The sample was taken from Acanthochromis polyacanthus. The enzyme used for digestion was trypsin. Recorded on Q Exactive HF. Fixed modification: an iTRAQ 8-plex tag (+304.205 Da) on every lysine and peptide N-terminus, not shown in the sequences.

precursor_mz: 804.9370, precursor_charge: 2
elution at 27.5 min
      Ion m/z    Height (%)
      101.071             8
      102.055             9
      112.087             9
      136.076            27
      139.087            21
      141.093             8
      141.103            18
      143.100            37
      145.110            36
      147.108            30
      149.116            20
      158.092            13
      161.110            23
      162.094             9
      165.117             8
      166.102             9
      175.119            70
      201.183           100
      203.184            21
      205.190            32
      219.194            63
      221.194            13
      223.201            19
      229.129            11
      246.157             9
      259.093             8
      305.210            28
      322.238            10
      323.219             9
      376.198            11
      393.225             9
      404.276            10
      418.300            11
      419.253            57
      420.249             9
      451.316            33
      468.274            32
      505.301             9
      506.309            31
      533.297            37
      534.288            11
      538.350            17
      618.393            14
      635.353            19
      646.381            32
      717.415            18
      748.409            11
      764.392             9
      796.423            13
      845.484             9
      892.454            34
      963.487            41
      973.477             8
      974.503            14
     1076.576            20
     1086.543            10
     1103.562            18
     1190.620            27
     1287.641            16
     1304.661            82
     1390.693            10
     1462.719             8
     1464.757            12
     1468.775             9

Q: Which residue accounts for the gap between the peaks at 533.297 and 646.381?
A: Observed 113.084, residue mass 113.084, matched to leucine or isoleucine (L/I).

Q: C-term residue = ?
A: Arginine (R).

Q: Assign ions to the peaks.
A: 102.055 -> Imm-E; 112.087 -> Imm-R-NH3; 158.092 -> y1-NH3; 175.119 -> y1; 229.129 -> y2-NH3; 246.157 -> y2; 305.210 -> intact tag; 376.198 -> y3-NH3; 393.225 -> y3; 419.253 -> b1; 505.301 -> a2; 506.309 -> y4; 533.297 -> b2; 618.393 -> a3; 635.353 -> y5; 646.381 -> b3; 717.415 -> b4; 764.392 -> y6; 796.423 -> parent-NH3^2; 845.484 -> b6; 892.454 -> y8; 963.487 -> y9; 1076.576 -> y10; 1086.543 -> b8-NH3; 1103.562 -> b8; 1190.620 -> y11

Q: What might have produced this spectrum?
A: NNLAGAEELFAR
Confidence: secure
Next best: none

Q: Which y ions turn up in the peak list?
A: y1, y2, y3, y4, y5, y6, y8, y9, y10 and y11.

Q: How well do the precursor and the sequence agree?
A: The expected m/z is 804.9360, making the error +1.3 ppm.

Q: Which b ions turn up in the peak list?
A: b1, b2, b3, b4, b6 and b8.